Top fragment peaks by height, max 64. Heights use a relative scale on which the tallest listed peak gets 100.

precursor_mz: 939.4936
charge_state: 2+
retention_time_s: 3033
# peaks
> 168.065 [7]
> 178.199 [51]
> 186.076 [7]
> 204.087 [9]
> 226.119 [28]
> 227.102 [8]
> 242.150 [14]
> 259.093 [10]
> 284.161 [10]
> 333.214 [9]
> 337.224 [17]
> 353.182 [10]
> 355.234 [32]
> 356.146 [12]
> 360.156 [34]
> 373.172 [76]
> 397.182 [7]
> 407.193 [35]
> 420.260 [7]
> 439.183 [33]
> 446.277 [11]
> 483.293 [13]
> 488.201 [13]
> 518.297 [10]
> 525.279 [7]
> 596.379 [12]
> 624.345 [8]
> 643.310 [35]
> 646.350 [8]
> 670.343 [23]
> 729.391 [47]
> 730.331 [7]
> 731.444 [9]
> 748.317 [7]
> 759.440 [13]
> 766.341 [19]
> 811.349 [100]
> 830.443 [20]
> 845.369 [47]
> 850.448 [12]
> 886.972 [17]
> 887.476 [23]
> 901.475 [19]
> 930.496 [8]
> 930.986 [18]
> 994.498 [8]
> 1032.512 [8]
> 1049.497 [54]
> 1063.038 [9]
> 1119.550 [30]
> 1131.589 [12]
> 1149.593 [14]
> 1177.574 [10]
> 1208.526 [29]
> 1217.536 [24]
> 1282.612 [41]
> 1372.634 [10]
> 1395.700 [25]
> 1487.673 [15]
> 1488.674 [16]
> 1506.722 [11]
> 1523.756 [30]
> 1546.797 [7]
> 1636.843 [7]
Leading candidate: (ac)-AKIQLYSMATPNGQKVS
Reliability: 99%
Next best: none found
Mods: acetylation on the N-terminus; Molecular formula: C82H136N22O26S; Calculated monoisotopic mass: 1876.9717 Da; Matched intensity: 37%; Observed mass: 1876.973 Da; Order taken from the database: A1-K2, P11-N12, G13-Q14, K15-V16
Ions assigned: 242.150 (b2); 333.214 (y3); 337.224 (b3-18); 355.234 (b3); 397.182 (int PNGQ); 483.293 (b4); 518.297 (y5); 525.279 (int PNGQK); 596.379 (b5); 624.345 (int PNGQKV); 729.391 (y7); 731.444 (a6); 759.440 (b6); 830.443 (y8); 886.972 (b16(2+)); 887.476 (b16(2+) iso1); 901.475 (y9); 930.496 (prec-18(2+)); 930.986 (prec-17(2+)); 1032.512 (y10); 1119.550 (y11); 1131.589 (b10-18); 1149.593 (b10); 1282.612 (y12); 1395.700 (y13); 1506.722 (y14-17); 1523.756 (y14); 1636.843 (y15)

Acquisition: Derived from Physcomitrium patens. Peptidomic mass spectrometry of the moss Physcomitrella patens was used to validate translation of small open reading frames predicted in long non-coding RNAs. Sample conditions: material: gametophore; extract: endogenous peptides. Digestion: none; peptides measured without protease treatment. How were the spectra acquired? On Q Exactive HF, using HCD.